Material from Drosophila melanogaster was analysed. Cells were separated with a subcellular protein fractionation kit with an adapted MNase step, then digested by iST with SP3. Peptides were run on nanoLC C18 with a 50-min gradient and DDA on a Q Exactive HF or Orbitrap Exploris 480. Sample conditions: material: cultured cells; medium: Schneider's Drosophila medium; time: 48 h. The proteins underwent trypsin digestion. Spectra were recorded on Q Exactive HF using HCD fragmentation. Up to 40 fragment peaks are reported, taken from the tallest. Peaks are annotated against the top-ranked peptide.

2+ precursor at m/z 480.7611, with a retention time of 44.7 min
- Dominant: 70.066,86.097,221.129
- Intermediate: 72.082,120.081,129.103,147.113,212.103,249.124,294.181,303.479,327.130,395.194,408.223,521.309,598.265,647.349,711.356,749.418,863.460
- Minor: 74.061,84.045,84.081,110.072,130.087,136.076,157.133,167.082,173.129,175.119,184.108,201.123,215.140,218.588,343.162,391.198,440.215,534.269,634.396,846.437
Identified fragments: imm(P) (70.066), imm(L/I) (86.097), y7 (863.460), y3 (408.223), y4 (521.309), y1 (147.113), imm(F) (120.081), b2 (212.103), y2 (294.181), y1-H2O (129.103), y6 (749.418), b3 (327.130), imm(K-NH3) (84.081), y7-NH3 (846.437), y5 (634.396), y1-NH3 (130.087), internal NDL (343.162), b4 (440.215), a2 (184.108), y3-NH3 (391.198)
Candidate sequences: {"PNDLLNFK": "99%"}
Mods: none
Precursor mass error: +0.0 ppm
Matched intensity: 67%
Cleavages seen: 7 of 7
From protein: Nedd8-conjugating enzyme UbcE2M (UbcE2M, Q9VSF3)
Location: 51-58
Organism: Drosophila melanogaster
Neutral mass: 959.508 Da
Cleavage: one end was not made by the enzyme
Order not fixed by the main ion series: none